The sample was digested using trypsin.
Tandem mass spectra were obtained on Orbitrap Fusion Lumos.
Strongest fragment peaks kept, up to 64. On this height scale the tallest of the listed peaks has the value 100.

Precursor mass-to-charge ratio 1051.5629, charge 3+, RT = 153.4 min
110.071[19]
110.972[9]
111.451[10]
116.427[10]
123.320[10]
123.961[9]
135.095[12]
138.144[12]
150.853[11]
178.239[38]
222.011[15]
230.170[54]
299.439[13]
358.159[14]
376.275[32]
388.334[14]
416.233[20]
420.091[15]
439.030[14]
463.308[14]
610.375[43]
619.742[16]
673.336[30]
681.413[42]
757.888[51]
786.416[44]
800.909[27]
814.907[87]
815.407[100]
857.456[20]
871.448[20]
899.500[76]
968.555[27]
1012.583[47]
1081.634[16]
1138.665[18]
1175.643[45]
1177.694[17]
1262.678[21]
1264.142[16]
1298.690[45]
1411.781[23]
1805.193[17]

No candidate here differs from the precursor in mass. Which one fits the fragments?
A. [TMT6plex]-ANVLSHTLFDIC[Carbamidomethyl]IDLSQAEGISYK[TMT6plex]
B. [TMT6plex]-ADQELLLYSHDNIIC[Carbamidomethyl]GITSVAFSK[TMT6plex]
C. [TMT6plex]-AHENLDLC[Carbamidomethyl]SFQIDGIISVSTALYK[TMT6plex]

The answer is [TMT6plex]-ADQELLLYSHDNIIC[Carbamidomethyl]GITSVAFSK[TMT6plex], option B.

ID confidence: confident
Peak assignments:
ion	m/z
imm(H)	110.071
cleaved tag	230.170
y1	376.275
b2	416.233
y2	463.308
y3	610.375
b4	673.336
y4	681.413
b11^2	757.888
b5	786.416
b12^2	814.907
b12^2 M+1	815.407
b13^2	871.448
b6	899.500
y7	968.555
b7	1012.583
y8	1081.634
y9	1138.665
b8	1175.643
b9	1262.678
y10	1298.690
y11	1411.781